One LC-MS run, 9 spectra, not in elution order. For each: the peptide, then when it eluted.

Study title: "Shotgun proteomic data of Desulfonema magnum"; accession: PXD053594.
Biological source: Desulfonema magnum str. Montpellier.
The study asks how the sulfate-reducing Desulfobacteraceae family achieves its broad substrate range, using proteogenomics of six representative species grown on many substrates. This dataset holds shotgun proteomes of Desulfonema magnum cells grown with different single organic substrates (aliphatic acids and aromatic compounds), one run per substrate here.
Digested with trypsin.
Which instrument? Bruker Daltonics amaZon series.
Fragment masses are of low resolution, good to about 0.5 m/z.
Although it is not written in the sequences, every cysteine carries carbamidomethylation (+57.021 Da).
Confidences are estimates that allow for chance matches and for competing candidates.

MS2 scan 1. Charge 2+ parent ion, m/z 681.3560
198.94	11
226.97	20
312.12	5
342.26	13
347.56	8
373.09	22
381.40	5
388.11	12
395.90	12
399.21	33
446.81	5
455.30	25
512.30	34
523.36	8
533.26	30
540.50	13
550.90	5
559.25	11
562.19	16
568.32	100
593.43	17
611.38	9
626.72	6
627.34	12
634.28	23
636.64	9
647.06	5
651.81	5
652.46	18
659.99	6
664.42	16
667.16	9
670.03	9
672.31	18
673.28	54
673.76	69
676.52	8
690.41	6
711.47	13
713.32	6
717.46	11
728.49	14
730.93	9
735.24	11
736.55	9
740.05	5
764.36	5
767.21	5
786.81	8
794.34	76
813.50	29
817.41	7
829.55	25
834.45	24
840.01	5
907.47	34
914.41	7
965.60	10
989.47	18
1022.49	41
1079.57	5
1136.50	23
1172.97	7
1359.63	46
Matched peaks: 373.09 [y3 +PEK] | 533.26 [y4 +C] | 634.28 [y5 +T] | 794.34 [y6 +C] | 907.47 [y7 +I] | 1022.49 [y8 +D] | 226.97 [b2 +LI] | 455.30 [b4 +LD] | 728.49 [b6 +IC] | 829.55 [b7 +T] | 989.47 [b8 +C] | 312.12 [a3] | 568.32 [b5 or y9^2] | 672.31 [p-H2O^2] | 673.28 [p-NH3^2]
Peptide call: LILDICTCPEK - 0.99
Elution time: 100.7 minutes

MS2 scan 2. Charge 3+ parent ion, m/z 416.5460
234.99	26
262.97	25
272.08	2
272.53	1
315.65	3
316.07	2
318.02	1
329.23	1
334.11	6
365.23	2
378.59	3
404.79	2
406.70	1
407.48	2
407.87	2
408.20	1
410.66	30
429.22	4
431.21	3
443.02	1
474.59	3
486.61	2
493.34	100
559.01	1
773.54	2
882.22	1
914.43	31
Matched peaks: 315.65 [y5^2] | 429.22 [y7^2 +QV] | 914.43 [y8 +G] | 493.34 [y9^2 +A] | 262.97 [b2 +DF] | 334.11 [b3 +A] | 431.21 [b8^2] | 234.99 [a2] | 410.66 [p-H2O^3]
Peptide call: DFAGQVSRPDR - 0.99
Elution time: 41.7 minutes

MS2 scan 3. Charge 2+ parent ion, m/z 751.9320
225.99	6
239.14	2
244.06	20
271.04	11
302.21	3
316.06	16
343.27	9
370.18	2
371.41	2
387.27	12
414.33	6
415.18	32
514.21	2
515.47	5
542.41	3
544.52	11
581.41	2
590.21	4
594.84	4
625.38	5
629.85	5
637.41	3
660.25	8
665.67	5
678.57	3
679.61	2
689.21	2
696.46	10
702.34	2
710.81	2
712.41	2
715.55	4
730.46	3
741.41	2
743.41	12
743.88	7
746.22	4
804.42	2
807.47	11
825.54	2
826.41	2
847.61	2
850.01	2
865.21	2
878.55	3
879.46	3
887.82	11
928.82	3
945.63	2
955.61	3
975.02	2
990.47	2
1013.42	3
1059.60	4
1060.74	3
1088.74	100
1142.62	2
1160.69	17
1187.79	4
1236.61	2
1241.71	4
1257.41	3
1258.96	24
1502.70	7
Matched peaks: 244.06 [y2 +PK] | 343.27 [y3 +V] | 515.47 [y5 +AT] | 807.47 [y7 +EY] | 878.55 [y8 +A] | 1088.74 [y10 +PL] | 1187.79 [y11 +V] | 316.06 [b3 +ALM] | 415.18 [b4 +V] | 625.38 [b6 +PL] | 696.46 [b7 +A] | 825.54 [b8 +E] | 1059.60 [b10 +YA] | 1160.69 [b11 +T] | 1142.62 [b11-H2O] | 1241.71 [b12-H2O] | 387.27 [a4] | 1060.74 [b10 M+1]
Peptide call: ALMVPLAEYATVPK - 0.99
Elution time: 131.1 minutes

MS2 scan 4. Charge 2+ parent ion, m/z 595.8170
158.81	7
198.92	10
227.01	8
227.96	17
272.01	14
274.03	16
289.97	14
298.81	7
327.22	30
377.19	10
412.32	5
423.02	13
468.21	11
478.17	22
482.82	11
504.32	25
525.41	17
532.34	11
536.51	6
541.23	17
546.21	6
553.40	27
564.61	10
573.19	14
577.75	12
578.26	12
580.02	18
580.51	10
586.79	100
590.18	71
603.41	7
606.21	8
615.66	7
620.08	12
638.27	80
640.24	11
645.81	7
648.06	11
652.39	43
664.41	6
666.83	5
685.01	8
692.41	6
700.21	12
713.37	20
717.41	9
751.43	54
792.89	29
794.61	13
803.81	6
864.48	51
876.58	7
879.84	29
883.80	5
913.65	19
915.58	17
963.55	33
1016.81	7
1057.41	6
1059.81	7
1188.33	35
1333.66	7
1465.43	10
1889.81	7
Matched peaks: 289.97 [y2 +DR] | 377.19 [y3 +S] | 478.17 [y4 +T] | 638.27 [y5 +C] | 751.43 [y6 +L] | 864.48 [y7 +I] | 963.55 [y8 +V] | 227.96 [b2 +IN] | 327.22 [b3 +V] | 553.40 [b5 +IL] | 713.37 [b6 +C] | 536.51 [b5-NH3] | 412.32 [a4] | 525.41 [a5] | 586.79 [p-H2O^2]
Peptide call: INVILCTSDR - 0.99
Elution time: 75.5 minutes

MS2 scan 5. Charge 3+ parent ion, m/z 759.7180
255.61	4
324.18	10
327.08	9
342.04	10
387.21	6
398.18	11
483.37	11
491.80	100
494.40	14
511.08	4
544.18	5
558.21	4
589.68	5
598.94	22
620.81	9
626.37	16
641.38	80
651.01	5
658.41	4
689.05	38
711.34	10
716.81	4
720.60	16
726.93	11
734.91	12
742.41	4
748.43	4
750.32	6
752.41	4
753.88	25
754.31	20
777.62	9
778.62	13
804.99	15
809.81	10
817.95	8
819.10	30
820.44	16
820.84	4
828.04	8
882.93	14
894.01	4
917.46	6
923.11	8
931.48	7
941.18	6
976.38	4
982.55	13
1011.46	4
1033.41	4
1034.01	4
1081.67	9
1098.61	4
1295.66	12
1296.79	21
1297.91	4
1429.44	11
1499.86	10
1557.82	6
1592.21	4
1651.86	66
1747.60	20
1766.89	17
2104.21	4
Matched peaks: 641.38 [y6] | 982.55 [y9 +GFH] | 491.80 [y9^2] | 598.94 [y11^2 +VD] | 720.60 [y13^2 +KD] | 1651.86 [y15 +PD] | 1766.89 [y16 +D] | 651.01 [y18^3 +AI] | 689.05 [y19^3 +N] | 726.93 [y20^3 +L] | 327.08 [b3 +VLN] | 398.18 [b4 +A] | 626.37 [b6 +ID] | 1081.67 [b10] | 1295.66 [b12 +VD] | 1499.86 [b14 +GF] | 750.32 [b14^2] | 819.10 [b15^2 +H] | 917.46 [b17^2 +PV] | 711.34 [y13-H2O^2] | 931.48 [y17-H2O^2] | 494.40 [b5-NH3] | 820.44 [b8-H2O] | 483.37 [a5] | 753.88 [p-H2O^3]
Peptide call: VLNAIDPDKDVDGFHPVNVGR - 0.99
Elution time: 98.7 minutes

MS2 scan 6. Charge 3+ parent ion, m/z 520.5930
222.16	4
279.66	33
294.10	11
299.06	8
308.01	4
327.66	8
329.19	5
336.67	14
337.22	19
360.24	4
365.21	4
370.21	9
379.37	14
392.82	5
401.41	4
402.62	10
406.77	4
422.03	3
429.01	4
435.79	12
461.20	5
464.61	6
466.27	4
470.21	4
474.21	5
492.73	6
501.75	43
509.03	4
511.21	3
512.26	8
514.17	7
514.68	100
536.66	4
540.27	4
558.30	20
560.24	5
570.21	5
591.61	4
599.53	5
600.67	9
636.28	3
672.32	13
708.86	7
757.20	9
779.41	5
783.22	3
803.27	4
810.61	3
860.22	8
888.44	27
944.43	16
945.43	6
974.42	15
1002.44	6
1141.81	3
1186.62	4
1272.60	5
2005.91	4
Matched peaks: 360.24 [y3 +ANR] | 461.20 [y4 +T] | 558.30 [y5 +P] | 279.66 [y5^2] | 672.32 [y7 +GG] | 336.67 [y7^2] | 803.27 [y8 +M] | 402.62 [y8^2] | 757.20 [b8] | 379.37 [b8^2] | 888.44 [b9 +M] | 945.43 [b10 +G] | 1002.44 [b11 +G] | 501.75 [b11^2] | 600.67 [b13^2 +PT] | 636.28 [b14^2 +A] | 540.27 [y5-H2O] | 327.66 [y7-H2O^2] | 370.21 [b8-H2O^2] | 435.79 [b9-H2O^2] | 492.73 [b11-H2O^2] | 974.42 [a11] | 514.68 [p-H2O^3]
Peptide call: GSAAAHYVMGGPTANR - 0.99
Elution time: 42.5 minutes

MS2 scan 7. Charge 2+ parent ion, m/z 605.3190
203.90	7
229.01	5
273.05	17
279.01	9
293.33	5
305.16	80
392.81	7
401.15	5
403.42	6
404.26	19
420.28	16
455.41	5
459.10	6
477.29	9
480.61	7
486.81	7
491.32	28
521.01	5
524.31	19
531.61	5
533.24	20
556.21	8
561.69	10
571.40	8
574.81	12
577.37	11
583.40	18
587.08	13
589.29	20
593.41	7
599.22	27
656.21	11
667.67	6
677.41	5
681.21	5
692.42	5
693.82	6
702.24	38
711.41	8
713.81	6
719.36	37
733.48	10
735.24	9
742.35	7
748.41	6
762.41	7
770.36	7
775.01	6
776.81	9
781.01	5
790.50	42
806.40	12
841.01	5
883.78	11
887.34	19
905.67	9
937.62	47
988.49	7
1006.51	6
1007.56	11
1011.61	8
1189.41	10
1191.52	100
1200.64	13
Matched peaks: 305.16 [y3 +TGK] | 404.26 [y4 +V] | 491.32 [y5 +S] | 733.48 [y7 +EL] | 790.50 [y8 +G] | 937.62 [y9 +F] | 533.24 [y10^2 +Q] | 273.05 [b3 +SGQ] | 420.28 [b4 +F] | 477.29 [b5 +G] | 719.36 [b7 +EL] | 806.40 [b8 +S] | 1006.51 [b10 +VT] | 524.31 [y10-H2O^2] | 459.10 [b5-H2O] | 589.29 [b6-NH3] | 702.24 [b7-NH3] | 988.49 [b10-H2O]
Peptide call: SGQFGELSVTGK - 0.99
Elution time: 70.4 minutes

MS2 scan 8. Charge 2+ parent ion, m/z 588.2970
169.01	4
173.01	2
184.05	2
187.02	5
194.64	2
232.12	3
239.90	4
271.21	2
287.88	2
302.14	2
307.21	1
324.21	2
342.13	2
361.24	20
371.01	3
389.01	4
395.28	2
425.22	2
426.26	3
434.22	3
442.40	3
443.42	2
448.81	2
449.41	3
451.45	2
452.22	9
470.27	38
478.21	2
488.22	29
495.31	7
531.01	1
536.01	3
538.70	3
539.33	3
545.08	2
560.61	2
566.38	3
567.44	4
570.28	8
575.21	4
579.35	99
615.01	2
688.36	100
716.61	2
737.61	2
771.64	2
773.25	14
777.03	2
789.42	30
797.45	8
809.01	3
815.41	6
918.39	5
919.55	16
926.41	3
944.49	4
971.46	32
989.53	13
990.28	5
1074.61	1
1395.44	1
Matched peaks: 232.12 [y2 +GR] | 361.24 [y3 +E] | 688.36 [y6 +PMV] | 789.42 [y7 +T] | 395.28 [y7^2] | 918.39 [y8 +E] | 989.53 [y9 +A] | 495.31 [y9^2] | 538.70 [y10^2 +S] | 187.02 [b2 +VS] | 488.22 [b5 +AET] | 815.41 [b8 +PMV] | 944.49 [b9 +E] | 442.40 [y4-H2O] | 971.46 [y9-H2O] | 169.01 [b2-H2O] | 470.27 [b5-H2O] | 567.44 [b6-H2O] | 797.45 [b8-H2O] | 926.41 [b9-H2O] | 579.35 [p-H2O^2]
Peptide call: VSAETPMVEGR - 0.99
Elution time: 49.3 minutes

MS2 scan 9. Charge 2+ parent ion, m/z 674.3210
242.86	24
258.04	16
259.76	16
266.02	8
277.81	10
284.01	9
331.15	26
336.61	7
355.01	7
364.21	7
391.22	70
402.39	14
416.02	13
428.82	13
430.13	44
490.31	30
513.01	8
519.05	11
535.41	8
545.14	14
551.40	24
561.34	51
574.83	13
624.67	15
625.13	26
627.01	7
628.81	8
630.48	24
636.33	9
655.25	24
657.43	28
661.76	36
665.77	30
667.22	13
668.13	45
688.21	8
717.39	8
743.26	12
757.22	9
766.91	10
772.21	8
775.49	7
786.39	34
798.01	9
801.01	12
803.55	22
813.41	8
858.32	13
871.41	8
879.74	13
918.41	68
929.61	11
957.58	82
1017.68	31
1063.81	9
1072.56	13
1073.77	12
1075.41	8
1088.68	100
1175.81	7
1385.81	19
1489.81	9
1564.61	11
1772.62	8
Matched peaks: 391.22 [y3 +DEK] | 490.31 [y4 +V] | 561.34 [y5 +A] | 803.55 [y7 +EI] | 918.41 [y8 +D] | 1017.68 [y9 +V] | 1088.68 [y10 +A] | 625.13 [y11^2 +C] | 331.15 [b3 +VCA] | 430.13 [b4 +V] | 545.14 [b5 +D] | 858.32 [b8 +EIA] | 957.58 [b9 +V] | 1072.56 [b10 +D] | 657.43 [y6-NH3] | 786.39 [y7-NH3] | 929.61 [a9] | 402.39 [y7^2 or a4] | 665.77 [p-H2O^2]
Peptide call: VCAVDEIAVDEK - 0.99
Elution time: 72.5 minutes